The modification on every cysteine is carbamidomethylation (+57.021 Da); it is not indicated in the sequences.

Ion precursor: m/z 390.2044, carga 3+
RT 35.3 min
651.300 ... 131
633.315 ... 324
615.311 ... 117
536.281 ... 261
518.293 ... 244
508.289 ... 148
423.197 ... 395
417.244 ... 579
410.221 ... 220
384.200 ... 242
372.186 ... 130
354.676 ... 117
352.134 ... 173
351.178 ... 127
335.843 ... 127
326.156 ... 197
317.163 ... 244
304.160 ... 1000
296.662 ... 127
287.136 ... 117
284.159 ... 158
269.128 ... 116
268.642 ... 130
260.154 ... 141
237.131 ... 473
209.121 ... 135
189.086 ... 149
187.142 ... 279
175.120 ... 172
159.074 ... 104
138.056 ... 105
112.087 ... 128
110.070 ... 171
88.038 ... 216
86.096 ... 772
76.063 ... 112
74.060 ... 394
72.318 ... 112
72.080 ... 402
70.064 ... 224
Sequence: VHDALDTIER [very high]
Modifications: none; Calculated mass: 1167.5884 Da; Error: +2.5 ppm; Share of listed intensity explained: 72%; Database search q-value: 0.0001
Marked peaks: y2 = 304.160, L/I immonium = 86.096, y3 = 417.244, b2 = 237.131, V immonium = 72.080, b4 = 423.197, T immonium = 74.060, y5 = 633.315, b5 = 536.281, y4 = 518.293, y5 2+ = 317.163, precursor-H2O 3+ = 384.200, D immonium = 88.038, b6 2+ = 326.156, y1 = 175.120, H immonium = 110.070, a5 = 508.289, b6 = 651.300, b5 2+ = 268.642, R-NH3 immonium = 112.087, y5-H2O = 615.311, y2-NH3 = 287.136

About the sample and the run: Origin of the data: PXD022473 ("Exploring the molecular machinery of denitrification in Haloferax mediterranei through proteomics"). Taxonomy: Haloferax mediterranei ATCC 33500. Conditions of this sample: strain: R-4 (ATCC 33500); material: membrane fraction (detergent micelles); genotype: wild type; treatment: anaerobic with 50 mM nitrate (denitrifying); time: 6 days anaerobic incubation; medium: 20% salt water with 0.5% yeast extract; extract: Triton X-100 solubilised membrane proteins; method: reversed-phase peptide LC, positive ESI QTOF, Auto MS/MS. Peptides were produced with trypsin as the protease. Precursor fragmentation: CID.